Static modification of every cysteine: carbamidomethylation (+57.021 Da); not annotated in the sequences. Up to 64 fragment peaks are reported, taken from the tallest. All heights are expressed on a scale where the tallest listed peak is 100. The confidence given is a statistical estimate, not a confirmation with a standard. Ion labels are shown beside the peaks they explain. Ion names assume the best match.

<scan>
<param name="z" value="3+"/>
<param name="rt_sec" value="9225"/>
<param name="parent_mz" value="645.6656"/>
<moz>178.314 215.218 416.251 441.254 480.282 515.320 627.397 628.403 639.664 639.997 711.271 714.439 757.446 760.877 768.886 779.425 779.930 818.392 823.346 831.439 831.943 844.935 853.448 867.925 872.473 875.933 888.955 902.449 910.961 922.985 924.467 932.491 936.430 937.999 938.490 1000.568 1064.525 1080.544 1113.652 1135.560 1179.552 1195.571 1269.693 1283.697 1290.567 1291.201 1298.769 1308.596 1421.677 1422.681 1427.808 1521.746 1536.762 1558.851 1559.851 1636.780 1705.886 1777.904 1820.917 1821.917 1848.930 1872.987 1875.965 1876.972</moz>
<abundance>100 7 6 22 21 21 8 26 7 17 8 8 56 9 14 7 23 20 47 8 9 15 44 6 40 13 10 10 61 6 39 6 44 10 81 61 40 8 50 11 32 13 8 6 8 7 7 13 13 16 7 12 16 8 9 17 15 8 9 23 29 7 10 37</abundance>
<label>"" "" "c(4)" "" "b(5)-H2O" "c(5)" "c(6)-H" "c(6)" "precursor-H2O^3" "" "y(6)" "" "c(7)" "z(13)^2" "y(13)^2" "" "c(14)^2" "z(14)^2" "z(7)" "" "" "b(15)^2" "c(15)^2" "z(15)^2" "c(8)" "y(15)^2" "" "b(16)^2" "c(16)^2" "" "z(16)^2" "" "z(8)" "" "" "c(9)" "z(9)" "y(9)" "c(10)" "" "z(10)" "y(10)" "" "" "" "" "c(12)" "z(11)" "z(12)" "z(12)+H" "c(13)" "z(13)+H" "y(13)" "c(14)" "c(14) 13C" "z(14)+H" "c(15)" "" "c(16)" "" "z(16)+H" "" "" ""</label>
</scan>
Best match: ALVDVLEDKLKGEMM(+15.99)DL (possible, 50%); or ALVDVIEDKLKGEMM(+15.99)DL (possible, 50%)
Leucine and isoleucine cannot be told apart here.
Neutral mass: 1933.975 Da

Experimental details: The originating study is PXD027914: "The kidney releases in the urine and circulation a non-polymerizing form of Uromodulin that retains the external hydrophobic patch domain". organism=Homo sapiens. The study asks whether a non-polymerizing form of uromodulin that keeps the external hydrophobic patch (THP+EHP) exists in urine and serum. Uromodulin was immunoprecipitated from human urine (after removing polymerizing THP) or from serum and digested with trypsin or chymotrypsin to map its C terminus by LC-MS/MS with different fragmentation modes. Experimental condition: method: Orbitrap Fusion Lumos, chymotrypsin digest, EThcD. Proteins were proteolysed with chymotrypsin. Fragmented by EThcD.